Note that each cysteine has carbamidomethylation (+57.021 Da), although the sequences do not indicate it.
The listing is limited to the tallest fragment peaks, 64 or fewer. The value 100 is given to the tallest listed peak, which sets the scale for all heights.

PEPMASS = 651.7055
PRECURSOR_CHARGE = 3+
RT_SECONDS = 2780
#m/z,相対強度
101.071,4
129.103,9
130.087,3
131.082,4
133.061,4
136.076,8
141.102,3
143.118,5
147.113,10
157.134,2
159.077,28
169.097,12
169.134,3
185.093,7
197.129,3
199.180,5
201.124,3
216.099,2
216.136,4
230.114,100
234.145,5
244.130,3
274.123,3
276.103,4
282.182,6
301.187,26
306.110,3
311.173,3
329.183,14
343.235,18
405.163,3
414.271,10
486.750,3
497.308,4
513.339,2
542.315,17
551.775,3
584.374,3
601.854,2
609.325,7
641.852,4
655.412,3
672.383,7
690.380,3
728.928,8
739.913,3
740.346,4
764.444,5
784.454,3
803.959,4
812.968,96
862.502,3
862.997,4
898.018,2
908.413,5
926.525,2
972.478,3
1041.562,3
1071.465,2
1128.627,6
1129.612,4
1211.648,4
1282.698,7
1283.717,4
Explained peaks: 230.114 is b_3, 812.968 is y_16++, 159.077 is b_2, 301.187 is a_4, 343.235 is y_3, 329.183 is b_4, 169.097 is int. PA, 147.113 is y_1, 414.271 is y_4, 129.103 is y_1-H2O, 728.928 is y_14++, 672.383 is y_13++, 1128.627 is y_11, 282.182 is int. PAI, 764.444 is y_15++, 497.308 is int. PAISK, 862.997 is y_17++ M+1, 216.136 is int. SK, 803.959 is y_16-H2O++, 131.082 is a_2, 311.173 is b_4-H2O, 655.412 is y_7, 862.502 is y_17++, 141.102 is int. PA-CO, 197.129 is int. VP, 169.134 is int. VP-CO, 1041.562 is b_11, 201.124 is int. IS, 784.454 is y_8, 584.374 is y_6, 130.087 is y_1-NH3, 513.339 is y_5, 926.525 is y_19++, 898.018 is y_18++
Best match: TGAVPAISKSEKEAAVAPVK (99%)
Modifications: none
Molecular formula: C86H149N23O28
Matched intensity: 75%
Backbone bonds with an ion: 16 of 19
From protein: C-CAP/cofactor C-like domain-containing protein (AXG93_613s1030, A0A176VNS2)
Protein positions: 336-355
Order not fixed by the main ion series: S8-K9, S10-E11, P18-V19

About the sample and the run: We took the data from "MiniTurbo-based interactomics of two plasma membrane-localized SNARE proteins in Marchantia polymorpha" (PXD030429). Species: Marchantia polymorpha. Cleaved with trypsin. Precursors were fragmented using HCD; instrument: Q Exactive.